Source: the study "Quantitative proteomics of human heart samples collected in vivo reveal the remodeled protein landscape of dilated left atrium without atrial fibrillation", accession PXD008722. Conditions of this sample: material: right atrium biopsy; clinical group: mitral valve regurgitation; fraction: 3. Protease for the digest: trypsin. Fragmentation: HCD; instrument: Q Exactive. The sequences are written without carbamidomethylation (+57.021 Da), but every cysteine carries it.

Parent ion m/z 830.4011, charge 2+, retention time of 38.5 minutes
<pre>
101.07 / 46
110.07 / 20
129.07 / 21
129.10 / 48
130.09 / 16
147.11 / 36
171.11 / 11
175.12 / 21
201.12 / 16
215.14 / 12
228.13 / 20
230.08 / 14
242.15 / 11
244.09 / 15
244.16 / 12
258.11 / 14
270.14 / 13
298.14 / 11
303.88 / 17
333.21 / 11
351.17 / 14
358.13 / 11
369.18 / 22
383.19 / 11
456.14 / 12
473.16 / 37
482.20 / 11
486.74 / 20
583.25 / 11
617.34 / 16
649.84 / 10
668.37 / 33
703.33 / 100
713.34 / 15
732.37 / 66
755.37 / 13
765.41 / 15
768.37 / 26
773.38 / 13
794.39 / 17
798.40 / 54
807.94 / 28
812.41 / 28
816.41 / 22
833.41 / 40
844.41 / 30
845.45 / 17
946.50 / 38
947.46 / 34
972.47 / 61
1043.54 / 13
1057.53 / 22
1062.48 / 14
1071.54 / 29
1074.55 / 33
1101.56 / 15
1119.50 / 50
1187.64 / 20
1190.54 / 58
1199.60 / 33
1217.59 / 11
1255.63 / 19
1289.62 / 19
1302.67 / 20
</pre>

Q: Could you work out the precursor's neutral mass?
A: Using (m/z − 1.00728) × 2, the mass is 1658.788 Da.

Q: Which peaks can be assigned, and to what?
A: {"147.11": "y1", "333.21": "y3", "617.34": "y5", "833.41": "y7", "946.50": "y8", "1074.55": "y9", "1187.64": "y10", "1302.67": "y11", "773.38": "y13++", "230.08": "b2", "358.13": "b3", "473.16": "b4", "129.10": "y1-H2O", "130.09": "y1-NH3", "1057.53": "y9-NH3", "456.14": "b4-NH3", "101.07": "imm. Q", "110.07": "imm. H"}

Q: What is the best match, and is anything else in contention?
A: NDQDIQLSEHFSVK
P(correct): 99%
Alternatives: none found

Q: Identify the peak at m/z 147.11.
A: The peak at m/z 147.11 belongs to y1, i.e. the last residue (K), charge 1+.

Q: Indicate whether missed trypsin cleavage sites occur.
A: No.